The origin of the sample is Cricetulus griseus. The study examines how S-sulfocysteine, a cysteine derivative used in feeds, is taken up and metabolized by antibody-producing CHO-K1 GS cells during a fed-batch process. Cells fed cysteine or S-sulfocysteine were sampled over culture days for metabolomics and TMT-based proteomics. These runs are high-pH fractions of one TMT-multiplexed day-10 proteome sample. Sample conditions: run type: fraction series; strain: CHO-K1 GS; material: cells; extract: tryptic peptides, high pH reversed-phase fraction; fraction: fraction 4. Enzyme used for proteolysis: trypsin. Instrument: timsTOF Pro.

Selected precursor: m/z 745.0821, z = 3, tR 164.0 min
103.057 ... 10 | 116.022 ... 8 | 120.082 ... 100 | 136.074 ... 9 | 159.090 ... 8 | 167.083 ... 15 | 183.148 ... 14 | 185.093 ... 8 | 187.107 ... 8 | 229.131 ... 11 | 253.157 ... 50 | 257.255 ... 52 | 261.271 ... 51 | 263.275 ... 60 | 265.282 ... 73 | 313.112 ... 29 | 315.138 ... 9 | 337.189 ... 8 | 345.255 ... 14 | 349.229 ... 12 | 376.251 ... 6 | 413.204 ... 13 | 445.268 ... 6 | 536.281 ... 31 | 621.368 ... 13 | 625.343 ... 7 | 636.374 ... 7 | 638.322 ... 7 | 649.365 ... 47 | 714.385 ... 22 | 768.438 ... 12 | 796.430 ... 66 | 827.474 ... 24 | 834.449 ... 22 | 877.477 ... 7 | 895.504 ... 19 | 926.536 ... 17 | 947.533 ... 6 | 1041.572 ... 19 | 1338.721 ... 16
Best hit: [+304.2071]-AC[+57.0215]LFVPSIDVLNQSPLR
How sure: secure
Mods: a TMTpro tag on the N-terminus and carbamidomethylation on C2
Molecular formula: C94[13C]7H166N24[15N]2O28S
Monoisotopic mass: 2232.2261 Da
Precursor error: -0.7 ppm
Bonds covered: 9 of 16
Order not fixed by the main ion series: P6-I8, N12-R17
Annotation: imm F 120.082; b4 796.430; b3 649.365; b2 536.281; y7 827.474; y6 714.385; b5 895.504; y9 1041.572; y8 926.536; y12 1338.721; int(PS-H2O) 167.083; a3 621.368; int(PSID) 413.204; a4 768.438; int(PS) 185.093; b5-H2O 877.477; b1 376.251